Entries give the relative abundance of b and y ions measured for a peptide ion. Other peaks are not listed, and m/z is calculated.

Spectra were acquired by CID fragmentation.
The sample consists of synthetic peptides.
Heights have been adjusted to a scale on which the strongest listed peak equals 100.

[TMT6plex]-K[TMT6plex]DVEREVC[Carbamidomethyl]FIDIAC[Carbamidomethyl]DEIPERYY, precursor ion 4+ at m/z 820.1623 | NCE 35
345.145	2	y2
351.731	3	b2^2
364.174	9	y5^2
420.716	1	y6^2
465.787	1	b4^2
485.237	2	y7^2
492.274	2	b8^3
501.246	4	y3
541.297	2	b9^3
578.992	9	b10^3
587.428	2	b1
608.359	3	b6^2
617.334	41	b11^3
622.766	4	y9^2
630.288	4	y4
655.029	17	b12^3
657.893	5	b7^2
658.285	9	y10^2
678.708	40	b13^3
702.455	3	b2
727.341	100	y5
732.052	11	b14^3
737.908	3	b8^2
770.394	29	b15^3
772.340	4	y12^2
783.361	4	y18^3
801.523	2	b3
811.442	9	b9^2
840.425	11	y6
851.103	49	b17^3
859.398	2	y20^3
867.984	13	b10^2
883.454	1	b18^3
925.498	34	b11^2
926.468	16	b19^3
930.566	1	b4
969.468	8	y7
978.502	20	b20^3
982.040	19	b12^2
982.432	19	y15^2
1017.558	33	b13^2
1032.856	21	b21^3
1084.495	9	y8
1086.667	2	b5
1096.487	1	y17^2
1097.574	3	b14^2
1155.087	9	b15^2
1219.608	29	b16^2
1244.525	7	y9
1276.151	14	b17^2
1315.562	4	y10
1428.646	1	y11

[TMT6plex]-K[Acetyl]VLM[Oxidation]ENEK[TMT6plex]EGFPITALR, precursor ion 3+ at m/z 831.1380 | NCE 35
288.203	1	y2
359.240	11	y3
400.276	43	b1
409.250	2	y7^2
460.288	4	y4
499.344	28	b2
501.778	10	b6^2
502.282	3	y9^2
566.299	4	b7^2
573.372	3	y5
612.428	28	b3
670.425	32	y6
680.911	91	y10^2
744.928	15	b8^2
745.432	37	y11^2
759.464	11	b4
802.454	100	y12^2
817.493	12	y7
837.960	11	b10^2
866.975	13	y13^2
874.515	53	y8
888.506	12	b5
911.495	79	b11^2
940.493	12	y14^2
960.021	4	b12^2
997.035	9	y15^2
1002.549	11	b6
1003.557	26	y9
1016.563	9	b13^2
1046.569	43	y16^2
1067.087	5	b14^2
1102.605	27	b15^2
1131.592	43	b7
1159.148	46	b16^2
1360.815	6	y10
1489.858	1	y11
1617.892	1	b9
1821.982	2	b11

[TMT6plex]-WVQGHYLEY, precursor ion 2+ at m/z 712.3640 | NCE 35
419.232	23	b5^2
500.764	44	b6^2
515.318	2	b2
557.306	36	b7^2
587.271	2	y4
621.827	100	b8^2
643.377	4	b3
700.398	3	b4
781.352	2	y6
837.457	12	b5
1000.520	7	b6
1113.604	2	b7

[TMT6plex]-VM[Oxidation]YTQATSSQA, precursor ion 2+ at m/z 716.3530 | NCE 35
218.114	5	y2
305.146	14	y3
329.239	5	b1
392.178	18	y4
476.274	11	b2
493.225	21	y5
564.262	41	y6
639.337	20	b3
692.321	18	y7
740.385	23	b4
793.369	5	y8
868.444	48	b5
939.481	71	b6
956.432	4	y9
1040.528	100	b7
1127.560	48	b8
1214.592	41	b9

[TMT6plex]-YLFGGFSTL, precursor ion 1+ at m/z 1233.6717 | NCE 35
393.234	24	b1
506.318	48	b2
653.386	58	b3
710.407	38	b4
728.361	3	y7
767.429	54	b5
841.445	7	y8
914.497	100	b6
1001.529	81	b7
1102.577	61	b8